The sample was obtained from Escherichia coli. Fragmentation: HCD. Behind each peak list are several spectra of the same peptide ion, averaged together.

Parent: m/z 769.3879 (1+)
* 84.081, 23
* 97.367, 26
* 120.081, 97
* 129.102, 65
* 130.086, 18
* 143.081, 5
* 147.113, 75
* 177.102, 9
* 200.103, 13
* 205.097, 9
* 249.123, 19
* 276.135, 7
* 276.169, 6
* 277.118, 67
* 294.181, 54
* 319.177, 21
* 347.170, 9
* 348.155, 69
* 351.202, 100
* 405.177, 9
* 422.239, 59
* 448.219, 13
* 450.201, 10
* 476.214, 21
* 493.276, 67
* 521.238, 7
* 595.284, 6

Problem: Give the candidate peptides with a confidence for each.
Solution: FEAAGFK
P(correct): 99%
Also possible: none found

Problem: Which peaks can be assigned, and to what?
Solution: 147.11 -> y1 +K, 294.18 -> y2 +F, 351.20 -> y3 +G, 422.24 -> y4 +A, 493.28 -> y5 +A, 277.12 -> b2 +FE, 348.16 -> b3 +A, 476.21 -> b5 +AG, 129.10 -> y1-H2O, 276.17 -> y2-H2O, 249.12 -> a2, 448.22 -> a5, 143.08 -> internal AA, 177.10 -> internal GF-CO, 200.10 -> internal AAG, 205.10 -> internal GF, 276.14 -> internal AGF, 347.17 -> internal AAGF, 84.08 -> K-NH3 immonium, 120.08 -> F immonium

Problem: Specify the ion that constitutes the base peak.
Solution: Peak at m/z 351.202, assigned y3: the last 3 residues (GFK), charge 1+.

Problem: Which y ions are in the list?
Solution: y1, y2, y3, y4 and y5.

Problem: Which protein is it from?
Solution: Nucleoside diphosphate kinase (ndk, P0A763), residues 27 to 33.

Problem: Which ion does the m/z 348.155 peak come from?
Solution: The signal at m/z 348.155 is annotated b3: the first 3 residues (FEA), charge 1+.